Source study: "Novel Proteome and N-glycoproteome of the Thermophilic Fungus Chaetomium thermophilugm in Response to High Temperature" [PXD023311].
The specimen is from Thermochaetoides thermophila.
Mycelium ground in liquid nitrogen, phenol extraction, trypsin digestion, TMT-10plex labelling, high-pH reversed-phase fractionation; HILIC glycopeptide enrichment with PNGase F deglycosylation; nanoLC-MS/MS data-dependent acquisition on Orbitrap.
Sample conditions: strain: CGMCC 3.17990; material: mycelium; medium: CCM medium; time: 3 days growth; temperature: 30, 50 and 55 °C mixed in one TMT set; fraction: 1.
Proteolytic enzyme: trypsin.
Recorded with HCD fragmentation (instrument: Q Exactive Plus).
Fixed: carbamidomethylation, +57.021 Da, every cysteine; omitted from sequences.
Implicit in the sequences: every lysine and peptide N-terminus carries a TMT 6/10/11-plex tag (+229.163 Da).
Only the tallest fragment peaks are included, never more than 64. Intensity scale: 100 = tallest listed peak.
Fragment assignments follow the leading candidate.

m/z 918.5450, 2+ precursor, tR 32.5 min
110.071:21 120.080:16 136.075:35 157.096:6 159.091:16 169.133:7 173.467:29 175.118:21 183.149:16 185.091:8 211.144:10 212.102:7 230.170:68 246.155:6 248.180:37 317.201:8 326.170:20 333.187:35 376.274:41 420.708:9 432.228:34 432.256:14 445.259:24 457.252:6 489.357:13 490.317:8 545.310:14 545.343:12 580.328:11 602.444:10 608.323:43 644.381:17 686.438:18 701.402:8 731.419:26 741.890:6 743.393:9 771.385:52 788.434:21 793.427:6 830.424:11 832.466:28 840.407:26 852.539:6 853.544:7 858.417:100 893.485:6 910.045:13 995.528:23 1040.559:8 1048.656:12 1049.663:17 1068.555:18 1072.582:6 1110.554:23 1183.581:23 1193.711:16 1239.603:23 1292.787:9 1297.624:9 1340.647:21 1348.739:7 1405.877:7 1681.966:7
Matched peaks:
m/z 230.170: cleaved tag
m/z 376.274: y1
m/z 136.075: Y immonium
m/z 432.228: b2
m/z 788.434: b6
m/z 644.381: b4
m/z 545.310: b3
m/z 489.357: y2
m/z 1048.656: y7
m/z 602.444: y3
m/z 701.402: b5
m/z 317.201: b1
m/z 852.539: y5
Call: SDIVGSPVSYLLK
Conf.: near certain, 99%
Other possibilities: none
Error: -3.0 ppm; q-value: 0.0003; From protein: C-1-tetrahydrofolate synthase, cytoplasmic (CTHT_0045900, G0S9H4); Species: Chaetomium thermophilum; Neutral mass: 1835.075 Da